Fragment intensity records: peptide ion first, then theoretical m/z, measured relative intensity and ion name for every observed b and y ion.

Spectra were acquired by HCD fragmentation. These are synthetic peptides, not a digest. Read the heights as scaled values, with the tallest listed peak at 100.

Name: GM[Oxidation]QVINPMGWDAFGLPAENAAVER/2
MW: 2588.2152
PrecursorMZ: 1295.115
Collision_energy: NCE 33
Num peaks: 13
175.119 67 y1
205.064 14 b2
304.162 12 y2
333.123 51 b3
432.191 32 b4
956.480 100 y9
1126.585 45 y11
1273.654 38 y12
1344.691 34 y13
1645.797 12 y15
1702.818 21 y16
1930.883 27 b18
1930.912 27 y18

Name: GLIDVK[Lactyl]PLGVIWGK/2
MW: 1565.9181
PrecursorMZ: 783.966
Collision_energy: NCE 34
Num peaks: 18
147.113 8 y1
171.113 18 b2
204.134 16 y2
284.197 9 b3
390.214 31 y3
399.224 17 b4
435.266 3 y8++
498.292 8 b5
503.298 24 y4
535.324 5 y9++
602.366 4 y5
659.388 14 y6
698.408 3 b6
772.472 5 y7
869.524 100 y8
1069.641 33 y9
1168.709 8 y10
1283.736 15 y11

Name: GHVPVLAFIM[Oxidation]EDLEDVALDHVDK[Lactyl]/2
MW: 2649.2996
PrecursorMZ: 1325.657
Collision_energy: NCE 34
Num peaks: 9
110.071 8 H immonium
219.134 9 y1
570.288 13 y4
798.399 100 y6
968.505 19 y8
1081.586 37 b10
1212.574 10 y10
1325.656 11 b12
1325.658 11 y11

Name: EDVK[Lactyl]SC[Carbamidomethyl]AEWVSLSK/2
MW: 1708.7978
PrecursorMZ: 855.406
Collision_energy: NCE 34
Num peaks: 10
147.113 36 y1
234.145 52 y2
245.077 59 b2
344.145 9 b3
347.229 25 y3
434.261 100 y4
533.329 38 y5
719.409 34 y6
848.451 14 y7
919.488 34 y8

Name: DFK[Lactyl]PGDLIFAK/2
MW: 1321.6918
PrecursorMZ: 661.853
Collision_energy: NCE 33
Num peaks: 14
147.113 7 y1
218.150 5 y2
263.103 8 b2
296.197 1 y5++
365.218 23 y3
430.747 6 y8++
463.219 43 b3
478.302 7 y4
530.805 6 y9++
591.386 8 y5
706.413 3 y6
763.435 8 y7
860.488 100 y8
1060.604 5 y9

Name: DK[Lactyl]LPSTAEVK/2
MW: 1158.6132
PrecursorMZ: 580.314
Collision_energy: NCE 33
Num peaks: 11
147.113 13 y1
246.181 4 y2
316.150 81 b2
366.200 2 y7++
375.224 3 y3
429.234 16 b3
446.261 3 y4
547.309 4 y5
634.341 6 y6
731.393 100 y7
844.477 32 y8

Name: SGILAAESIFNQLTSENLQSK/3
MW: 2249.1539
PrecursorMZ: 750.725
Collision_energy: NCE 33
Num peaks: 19
145.061 13 b2
147.113 45 y1
234.145 22 y2
258.145 77 b3
362.203 19 y3
371.229 67 b4
442.266 14 b5
475.287 16 y4
513.303 8 b6
589.330 23 y5
642.346 8 b7
718.373 20 y6
729.378 16 b8
805.405 47 y7
842.462 15 b9
906.453 100 y8
1019.537 54 y9
1147.595 11 y10
1261.638 13 y11

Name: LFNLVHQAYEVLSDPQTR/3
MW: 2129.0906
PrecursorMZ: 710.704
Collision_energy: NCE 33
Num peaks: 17
175.119 12 y1
261.160 8 b2
276.167 4 y2
375.203 7 b3
404.225 3 y3
501.278 100 y4
616.305 12 y5
703.337 34 y6
724.414 4 b6
816.421 18 y7
852.473 7 b7
915.489 11 y8
923.510 15 b8
1044.532 6 y9
1086.573 7 b9
1215.616 26 b10
1314.684 8 b11

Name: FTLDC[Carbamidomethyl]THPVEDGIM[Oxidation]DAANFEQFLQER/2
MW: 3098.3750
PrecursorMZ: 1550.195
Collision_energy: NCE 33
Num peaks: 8
175.119 100 y1
249.123 28 b2
432.220 25 y3
477.234 32 b4
545.304 29 y4
692.373 49 y5
820.431 52 y6
1352.659 71 y11

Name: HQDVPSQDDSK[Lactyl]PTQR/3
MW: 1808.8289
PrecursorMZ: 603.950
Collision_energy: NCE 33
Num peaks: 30
175.119 10 y1
240.614 1 b4++
251.143 14 y4++
266.125 9 b2
289.140 3 b5++
303.178 4 y2
332.656 2 b6++
351.201 3 y5++
381.152 17 b3
394.717 1 y6++
396.685 1 b7++
404.225 8 y3
452.230 12 y7++
454.199 1 b8++
480.220 62 b4
501.278 100 y4
577.273 2 b5
664.305 6 b6
665.815 1 y11++
701.394 13 y5
788.426 23 y6
792.363 3 b7
903.453 15 y7
907.390 4 b8
1018.480 21 y8
1022.417 4 b9
1109.449 10 b10
1146.539 2 y9
1233.571 2 y10
1309.566 1 b11

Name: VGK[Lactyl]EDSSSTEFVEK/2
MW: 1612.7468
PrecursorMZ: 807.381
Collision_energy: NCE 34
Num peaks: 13
147.113 24 y1
276.155 25 y2
357.213 91 b3
375.224 31 y3
522.292 42 y4
651.335 15 y5
752.383 13 y6
839.415 26 y7
926.447 28 y8
1013.479 62 y9
1128.505 77 y10
1239.538 17 b11
1257.548 100 y11

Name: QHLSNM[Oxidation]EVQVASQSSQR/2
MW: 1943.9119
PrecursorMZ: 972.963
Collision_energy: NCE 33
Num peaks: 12
175.119 34 y1
266.125 51 b2
379.209 53 b3
477.242 21 y4
692.332 53 y6
763.369 100 y7
862.438 61 y8
990.496 90 y9
1089.565 54 y10
1218.607 42 y11
1566.718 39 y14
1679.802 20 y15

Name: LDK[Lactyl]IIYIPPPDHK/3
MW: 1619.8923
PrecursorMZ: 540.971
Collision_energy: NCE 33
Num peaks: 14
147.113 100 y1
229.118 32 b2
284.172 19 y2
297.156 11 y5++
345.682 28 y6++
429.234 51 b3
466.279 12 b7++
496.251 22 y4
540.298 22 y9++
542.318 45 b4
593.304 60 y5
655.403 27 b5
690.357 83 y6
818.466 21 b6

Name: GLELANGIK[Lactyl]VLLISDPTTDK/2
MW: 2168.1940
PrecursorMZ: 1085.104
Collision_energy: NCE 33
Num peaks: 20
147.113 9 y1
171.113 26 b2
262.140 6 y2
300.155 28 b3
363.187 9 y3
413.239 9 b4
464.235 2 y4
484.277 8 b5
561.288 100 y5
676.315 11 y6
763.347 31 y7
876.431 24 y8
968.541 3 b9
989.515 21 y9
1067.609 3 b10
1102.599 30 y10
1201.667 21 y11
1401.784 23 y12
1571.889 6 y14
1685.932 6 y15